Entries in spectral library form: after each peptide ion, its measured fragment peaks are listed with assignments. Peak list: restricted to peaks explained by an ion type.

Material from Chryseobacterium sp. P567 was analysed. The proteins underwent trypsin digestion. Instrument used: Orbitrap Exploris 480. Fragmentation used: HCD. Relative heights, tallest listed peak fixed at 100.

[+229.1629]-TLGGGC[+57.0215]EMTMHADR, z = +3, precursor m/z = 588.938
110.071	51	imm(H)
115.050	4	internal-GG
133.043	52	imm(C(cam))
175.119	72	y1
205.100	9	internal-MT-CO
209.103	12	internal-HA
230.170	20	intact tag
233.095	9	internal-MT
249.624	40	y4²⁺
269.106	12	internal-MH
290.080	9	internal-C[+57.0215]E
290.146	12	y2
315.144	13	y5²⁺
324.129	5	internal-HAD
331.217	18	b1
361.182	46	y3
365.669	9	y6²⁺
370.154	8	internal-TMH
416.307	4	a2
431.189	7	y7²⁺
444.301	24	b2
481.215	11	y4-NH3
498.241	74	y4
501.323	34	b3
558.344	50	b4
615.365	95	b5
629.281	63	y5
712.321	6	y6-H2O
713.301	6	y6-NH3
730.328	100	y6
747.400	30	a6
775.395	58	b6
843.359	5	y7-H2O
861.368	54	y7
876.442	28	a7
904.437	89	b7
972.400	9	y8-H2O
990.411	20	y8
1007.482	4	a8
1035.479	16	b8
1118.512	8	b9-H2O
1136.525	13	b9
1321.509	6	y12
Confidence: confident

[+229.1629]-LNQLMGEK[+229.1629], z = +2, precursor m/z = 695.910
230.170	100	intact tag
243.109	5	internal-NQ
315.259	23	a1
343.254	34	b1
356.192	4	internal-NQL
376.275	35	y1
429.302	3	a2
457.297	22	b2
505.319	7	y2
557.360	13	a3
562.339	41	y3
585.355	35	b3
670.445	11	a4
686.906	8	precursor-H2O²⁺
687.396	38	precursor-NH3²⁺
693.379	42	y4
698.439	35	b4
801.484	4	a5
806.462	27	y5
829.478	21	b5
886.500	8	b6
916.517	3	y6-H2O
917.496	5	y6-NH3
934.521	12	y6
987.548	6	a7
1015.543	19	b7
1031.536	5	y7-NH3
1048.564	37	y7
Confidence: confident

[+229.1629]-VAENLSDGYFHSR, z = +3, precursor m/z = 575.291
110.071	12	imm(H)
120.081	8	imm(F)
136.076	23	imm(Y)
175.119	9	y1
200.109	6	y3²⁺
203.066	2	internal-SD
225.098	3	internal-HS
230.170	6	intact tag
257.140	3	internal-FH-CO
260.087	2	internal-SDG
262.151	11	y2
273.643	7	y4²⁺
285.134	4	internal-FH
301.244	5	a1
329.238	14	b1
355.176	3	y5²⁺
372.280	2	a2
382.183	5	y3-NH3
383.685	5	y6²⁺
399.210	18	y3
400.276	25	b2
441.199	2	y7²⁺
475.709	2	y8-H2O²⁺
484.713	2	y8²⁺
501.322	5	a3
529.255	2	y4-NH3
529.318	49	b3
546.278	29	y4
615.366	12	a4
625.352	2	b4-H2O
626.337	2	b4-NH3
643.361	100	b4
709.341	10	y5
728.449	6	a5
748.351	2	y6-H2O
749.340	3	y6-NH3
756.446	10	b5
766.362	38	y6
843.478	2	b6
863.375	2	y7-H2O
864.362	3	y7-NH3
881.388	30	y7
950.410	4	y8-H2O
951.399	4	y8-NH3
958.504	5	b7
968.420	35	y8
998.499	2	b8-NH3
1015.523	7	b8
1081.507	2	y9
1178.586	2	b9
Confidence: confident

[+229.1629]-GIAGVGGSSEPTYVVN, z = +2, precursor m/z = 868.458
133.061	19	y1
136.076	47	imm(Y)
230.170	25	intact tag
232.129	15	y2
344.159	15	internal-PTY-H2O
362.171	13	internal-PTY
400.276	7	b2
461.239	11	internal-PTYV
471.313	8	b3
528.334	12	b4
627.403	30	b5
684.424	11	b6
741.447	13	b7
828.476	20	b8
897.497	12	b9-H2O
915.508	17	b9
1016.557	18	a10
1026.542	13	b10-H2O
1044.551	100	b10
1224.641	23	b12-H2O
1242.652	14	b12
1405.713	7	b13
Confidence: confident